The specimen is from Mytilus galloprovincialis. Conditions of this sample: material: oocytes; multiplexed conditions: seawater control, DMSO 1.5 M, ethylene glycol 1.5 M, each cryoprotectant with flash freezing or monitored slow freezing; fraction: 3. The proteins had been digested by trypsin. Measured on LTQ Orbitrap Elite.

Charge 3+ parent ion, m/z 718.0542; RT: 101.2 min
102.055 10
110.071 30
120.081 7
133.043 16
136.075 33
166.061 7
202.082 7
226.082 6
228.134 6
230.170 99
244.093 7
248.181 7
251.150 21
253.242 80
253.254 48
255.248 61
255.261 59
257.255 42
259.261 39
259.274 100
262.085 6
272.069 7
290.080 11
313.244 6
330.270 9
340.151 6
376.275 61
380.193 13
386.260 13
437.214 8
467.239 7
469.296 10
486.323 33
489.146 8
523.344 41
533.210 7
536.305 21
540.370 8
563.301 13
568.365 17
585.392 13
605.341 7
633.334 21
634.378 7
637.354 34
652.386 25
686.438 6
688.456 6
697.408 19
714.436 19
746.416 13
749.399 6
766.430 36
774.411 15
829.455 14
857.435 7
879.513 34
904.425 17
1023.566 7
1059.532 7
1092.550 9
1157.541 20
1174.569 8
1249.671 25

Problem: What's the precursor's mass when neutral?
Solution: Result 2151.141 Da; calc: (m/z − 1.00728) × 3.

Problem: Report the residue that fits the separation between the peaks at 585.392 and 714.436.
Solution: The gap is 129.044, which matches glutamate (E), residue mass 129.043.

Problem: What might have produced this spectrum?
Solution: QK[+229.1629]VEC[+57.0215]ENGVLNEFK[+229.1629]
Posterior probability: 0.99

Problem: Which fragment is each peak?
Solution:
imm. E 102.055
imm. F 120.081
imm. C(cam) 133.043
tag ion 230.170
y1+ 376.275
b2-NH3+ 469.296
b2+ 486.323
y2+ 523.344
b3-NH3+ 568.365
b3+ 585.392
y3-H2O+ 634.378
y3+ 652.386
a4+ 686.438
b4-NH3+ 697.408
b4+ 714.436
y4-NH3+ 749.399
y4+ 766.430
b5-NH3+ 857.435
y5+ 879.513
b8-NH3+ 1157.541
b8+ 1174.569